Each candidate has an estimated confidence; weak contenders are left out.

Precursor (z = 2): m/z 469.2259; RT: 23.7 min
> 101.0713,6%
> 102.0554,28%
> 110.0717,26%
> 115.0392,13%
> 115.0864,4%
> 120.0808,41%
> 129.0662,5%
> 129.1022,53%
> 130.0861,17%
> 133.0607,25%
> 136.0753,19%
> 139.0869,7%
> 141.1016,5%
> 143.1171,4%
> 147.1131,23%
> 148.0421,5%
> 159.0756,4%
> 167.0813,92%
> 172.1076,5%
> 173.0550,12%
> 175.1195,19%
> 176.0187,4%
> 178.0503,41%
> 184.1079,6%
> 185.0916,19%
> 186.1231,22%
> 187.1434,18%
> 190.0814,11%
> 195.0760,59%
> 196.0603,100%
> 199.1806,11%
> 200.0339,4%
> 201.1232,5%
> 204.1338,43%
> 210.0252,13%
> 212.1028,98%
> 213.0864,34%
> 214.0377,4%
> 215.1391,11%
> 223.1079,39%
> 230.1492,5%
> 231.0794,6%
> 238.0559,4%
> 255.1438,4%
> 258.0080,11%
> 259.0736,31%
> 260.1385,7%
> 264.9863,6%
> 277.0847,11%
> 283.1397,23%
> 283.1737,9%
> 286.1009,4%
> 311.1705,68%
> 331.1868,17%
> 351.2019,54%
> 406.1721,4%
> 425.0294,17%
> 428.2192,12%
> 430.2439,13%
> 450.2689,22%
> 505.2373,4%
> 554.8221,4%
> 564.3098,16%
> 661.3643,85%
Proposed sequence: EM(+15.99)PNVFGK (99%)
Mods: oxidation on M2 | Formula: C41H64N10O13S | Theoretical neutral mass: 936.4375 Da | Mass error: -0.3 ppm | Intensity explained: 41% | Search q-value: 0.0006 | Observed mass: 936.437 Da | Residues whose order the peaks leave open: E1-M2
Fragment assignments:
> 101.0713,6% [?]
> 102.0554,28% [a1]
> 110.0717,26% [?]
> 115.0392,13% [?]
> 115.0864,4% [?]
> 120.0808,41% [imm(F)]
> 129.0662,5% [?]
> 129.1022,53% [y1-H2O]
> 130.0861,17% [y1-NH3]
> 133.0607,25% [?]
> 136.0753,19% [?]
> 139.0869,7% [?]
> 141.1016,5% [?]
> 143.1171,4% [?]
> 147.1131,23% [y1]
> 148.0421,5% [?]
> 159.0756,4% [?]
> 167.0813,92% [?]
> 172.1076,5% [?]
> 173.0550,12% [?]
> 175.1195,19% [?]
> 176.0187,4% [?]
> 178.0503,41% [?]
> 184.1079,6% [?]
> 185.0916,19% [?]
> 186.1231,22% [y2-H2O]
> 187.1434,18% [?]
> 190.0814,11% [?]
> 195.0760,59% [?]
> 196.0603,100% [?]
> 199.1806,11% [?]
> 200.0339,4% [?]
> 201.1232,5% [?]
> 204.1338,43% [y2]
> 210.0252,13% [?]
> 212.1028,98% [?]
> 213.0864,34% [b2-CH4SO]
> 214.0377,4% [?]
> 215.1391,11% [?]
> 223.1079,39% [?]
> 230.1492,5% [?]
> 231.0794,6% [?]
> 238.0559,4% [?]
> 255.1438,4% [?]
> 258.0080,11% [?]
> 259.0736,31% [b2-H2O]
> 260.1385,7% [?]
> 264.9863,6% [?]
> 277.0847,11% [b2]
> 283.1397,23% [?]
> 283.1737,9% [?]
> 286.1009,4% [?]
> 311.1705,68% [int(PNV)]
> 331.1868,17% [y6^2]
> 351.2019,54% [y3]
> 406.1721,4% [?]
> 425.0294,17% [?]
> 428.2192,12% [?]
> 430.2439,13% [?]
> 450.2689,22% [y4]
> 505.2373,4% [?]
> 554.8221,4% [?]
> 564.3098,16% [y5]
> 661.3643,85% [y6]

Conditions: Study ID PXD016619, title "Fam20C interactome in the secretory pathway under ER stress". The biological material was derived from Homo sapiens. Conditions of this sample: strain: HepG2; material: cells; genotype: FLAG-tagged Fam20C overexpression; extract: anti-FLAG immunoprecipitation, in-gel digest. Digestion enzyme: trypsin. MS instrument: Q Exactive | fragmentation: HCD.